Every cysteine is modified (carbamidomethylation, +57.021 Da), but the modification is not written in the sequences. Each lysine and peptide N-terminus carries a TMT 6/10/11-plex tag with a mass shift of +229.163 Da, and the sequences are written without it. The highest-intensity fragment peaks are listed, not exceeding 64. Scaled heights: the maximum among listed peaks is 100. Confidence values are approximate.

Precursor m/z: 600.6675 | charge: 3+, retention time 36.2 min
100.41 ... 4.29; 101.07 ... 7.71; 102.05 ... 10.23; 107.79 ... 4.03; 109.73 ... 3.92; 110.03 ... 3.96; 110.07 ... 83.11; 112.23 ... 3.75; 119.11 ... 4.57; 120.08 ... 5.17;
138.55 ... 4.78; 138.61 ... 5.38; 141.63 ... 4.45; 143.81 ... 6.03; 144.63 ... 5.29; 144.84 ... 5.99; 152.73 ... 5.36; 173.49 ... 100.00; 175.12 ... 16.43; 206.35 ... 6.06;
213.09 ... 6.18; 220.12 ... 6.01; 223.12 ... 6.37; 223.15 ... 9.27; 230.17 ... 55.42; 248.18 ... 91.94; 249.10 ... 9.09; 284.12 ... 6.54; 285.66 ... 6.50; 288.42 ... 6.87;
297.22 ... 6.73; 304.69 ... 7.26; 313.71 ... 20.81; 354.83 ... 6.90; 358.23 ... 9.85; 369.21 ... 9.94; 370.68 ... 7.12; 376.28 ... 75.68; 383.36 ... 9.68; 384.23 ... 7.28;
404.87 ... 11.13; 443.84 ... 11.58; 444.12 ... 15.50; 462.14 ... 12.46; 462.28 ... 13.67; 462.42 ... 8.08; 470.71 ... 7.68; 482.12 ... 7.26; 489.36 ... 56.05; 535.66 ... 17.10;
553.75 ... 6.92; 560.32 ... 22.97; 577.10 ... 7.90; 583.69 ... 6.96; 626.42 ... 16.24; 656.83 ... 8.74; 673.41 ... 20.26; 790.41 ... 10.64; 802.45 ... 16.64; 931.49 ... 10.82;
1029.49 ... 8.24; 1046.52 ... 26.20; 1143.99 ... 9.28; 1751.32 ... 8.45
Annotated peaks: y1 +K (376.28), y2 +I (489.36), y3 +H (626.42), y3(2+) (313.71), b1 +Q (358.23), b3 +TT (560.32), b4 +I (673.41), b5 +E (802.45), b6 +E (931.49), b7 +D (1046.52), b7-NH3 (1029.49), immonium Q (101.07), immonium E (102.05), immonium H (110.07), tag ion (230.17)
Best match: QTTIEEDQHIK
Reliability: firm, 99%
Mods: only the fixed ones | Formula: C72[13C]8H132N18[15N]2O26 | Calculated monoisotopic mass: 1798.9831 Da | Error: -1.3 ppm | Matched intensity: 44% | Bond coverage: 9 of 10 | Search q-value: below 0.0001 | Measured neutral mass: 1798.981 Da | Order not fixed by the main ion series: none

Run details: In terms of species, the sample is from Sus scrofa domesticus. Myocardial proteins were digested with trypsin on 30K filters and labelled with TMT10plex. Peptides were separated on a 50 cm C18 nano-column with a 300 min gradient and analysed on an Orbitrap Fusion by DDA with HCD fragmentation. Sample conditions: strain: Large White; material: myocardial tissue. Peptides were generated by digestion with trypsin. Fragmentation: HCD; instrument: Orbitrap Fusion.